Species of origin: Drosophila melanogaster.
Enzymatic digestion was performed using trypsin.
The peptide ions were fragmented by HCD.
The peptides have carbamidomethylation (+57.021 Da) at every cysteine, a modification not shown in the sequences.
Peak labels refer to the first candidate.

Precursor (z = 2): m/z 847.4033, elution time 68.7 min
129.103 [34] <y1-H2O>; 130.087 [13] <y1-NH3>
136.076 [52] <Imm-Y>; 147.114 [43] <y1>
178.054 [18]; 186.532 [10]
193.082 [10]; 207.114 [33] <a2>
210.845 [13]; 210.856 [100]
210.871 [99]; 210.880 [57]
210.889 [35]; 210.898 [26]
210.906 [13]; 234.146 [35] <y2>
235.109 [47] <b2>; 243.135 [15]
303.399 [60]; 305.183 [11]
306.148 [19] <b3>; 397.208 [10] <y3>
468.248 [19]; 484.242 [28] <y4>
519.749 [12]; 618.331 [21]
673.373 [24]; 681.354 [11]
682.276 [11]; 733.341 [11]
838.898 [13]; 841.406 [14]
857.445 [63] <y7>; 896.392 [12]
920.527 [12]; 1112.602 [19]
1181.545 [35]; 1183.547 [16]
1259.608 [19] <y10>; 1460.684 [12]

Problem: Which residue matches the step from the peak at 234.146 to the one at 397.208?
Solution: Observed 163.062, residue mass 163.063, matched to tyrosine (Y).

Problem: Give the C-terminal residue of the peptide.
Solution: That is lysine (K).

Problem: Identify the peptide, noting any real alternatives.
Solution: YAAECNKPYISYSK
Confidence in the match: 99%